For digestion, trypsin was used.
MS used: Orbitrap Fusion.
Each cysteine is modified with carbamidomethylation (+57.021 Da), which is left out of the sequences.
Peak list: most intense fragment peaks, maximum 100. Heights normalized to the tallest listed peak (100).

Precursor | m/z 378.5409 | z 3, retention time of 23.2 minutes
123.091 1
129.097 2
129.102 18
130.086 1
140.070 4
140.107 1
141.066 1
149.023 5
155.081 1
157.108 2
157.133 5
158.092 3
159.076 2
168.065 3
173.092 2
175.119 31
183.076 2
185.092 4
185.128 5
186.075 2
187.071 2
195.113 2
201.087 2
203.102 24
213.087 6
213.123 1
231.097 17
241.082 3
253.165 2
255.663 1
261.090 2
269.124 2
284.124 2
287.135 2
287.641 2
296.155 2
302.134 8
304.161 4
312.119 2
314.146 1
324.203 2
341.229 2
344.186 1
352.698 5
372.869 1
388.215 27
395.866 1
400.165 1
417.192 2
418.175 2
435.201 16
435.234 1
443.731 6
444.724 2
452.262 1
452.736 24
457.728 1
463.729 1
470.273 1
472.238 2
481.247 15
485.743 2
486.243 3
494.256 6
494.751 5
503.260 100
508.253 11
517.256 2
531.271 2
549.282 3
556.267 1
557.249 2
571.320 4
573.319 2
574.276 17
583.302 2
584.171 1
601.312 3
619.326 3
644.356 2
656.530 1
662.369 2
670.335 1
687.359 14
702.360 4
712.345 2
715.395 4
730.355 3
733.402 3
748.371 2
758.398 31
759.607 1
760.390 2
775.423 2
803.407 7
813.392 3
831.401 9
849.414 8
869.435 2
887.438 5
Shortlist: {"KTEALRMER": 0.50, "KTEAIRMER": 0.50}
The I/L forms fit the peaks equally well.
Neutral mass: 1132.601 Da
Identified fragments (best match):
157.108 y1-18
157.133 internal AL-28
158.092 y1-17
173.092 internal EA-28
175.119 y1
183.076 internal EA-18
185.128 internal AL
201.087 internal EA
203.102 internal TE-28
213.087 internal TE-18
213.123 b2-17
231.097 internal TE
261.090 internal ME
284.124 internal TEA-18
287.135 y2-17
287.641 y4-17(2+)
296.155 y4(2+)
302.134 internal TEA
304.161 y2
341.229 internal ALR
344.186 y5-17(2+)
352.698 y5(2+)
372.869 precursor-17(3+)
388.215 y6(2+)
417.192 y3-18
418.175 y3-17
435.201 y3
443.731 y7-18(2+)
452.736 y7(2+)
470.273 internal EALR
494.256 y8-18(2+)
494.751 y8-17(2+)
503.260 y8(2+)
574.276 y4-17
687.359 y5-17
758.398 y6-17
775.423 y6
887.438 y7-17